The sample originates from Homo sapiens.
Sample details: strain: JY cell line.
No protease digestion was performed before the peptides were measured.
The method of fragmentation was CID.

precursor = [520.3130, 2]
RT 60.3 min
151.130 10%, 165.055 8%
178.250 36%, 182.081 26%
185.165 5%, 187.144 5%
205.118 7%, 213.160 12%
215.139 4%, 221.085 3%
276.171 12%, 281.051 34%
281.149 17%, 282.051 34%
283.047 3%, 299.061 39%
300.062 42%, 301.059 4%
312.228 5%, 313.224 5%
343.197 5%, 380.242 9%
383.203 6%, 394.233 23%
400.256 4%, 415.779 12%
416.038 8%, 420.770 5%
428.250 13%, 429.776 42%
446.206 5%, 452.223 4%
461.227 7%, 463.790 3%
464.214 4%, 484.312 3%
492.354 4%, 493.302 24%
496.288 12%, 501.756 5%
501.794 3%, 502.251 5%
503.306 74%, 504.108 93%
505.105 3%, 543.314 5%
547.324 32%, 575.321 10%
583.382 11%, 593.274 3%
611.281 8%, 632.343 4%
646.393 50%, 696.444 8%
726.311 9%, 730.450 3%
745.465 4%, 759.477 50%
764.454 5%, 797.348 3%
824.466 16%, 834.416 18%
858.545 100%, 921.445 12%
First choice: FKTAVVLVY (99%)
PTMs: none
Molecular formula: C52H82N10O12
Precursor mass error: +0.1 ppm
Share of listed intensity explained: 39%
Bond coverage: 5 of 8
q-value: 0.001
Source protein: Rho guanine nucleotide exchange factor TIAM1 (TIAM1, Q13009)
Protein positions: 1296-1304
Observed mass: 1038.611 Da
Stretches of unproven order: F1-K2, T3-V5
Fragment assignments: 182.08 = y1 | 281.15 = y2 | 394.23 = y3 | 493.30 = y4 | 764.45 = y7 | 276.17 = b2 | 547.32 = b5 | 646.39 = b6 | 759.48 = b7 | 380.24 = b7++ | 858.55 = b8 | 429.78 = b8++ | 420.77 = b8-H2O++ | 312.23 = VVL internal | 400.26 = KTAV internal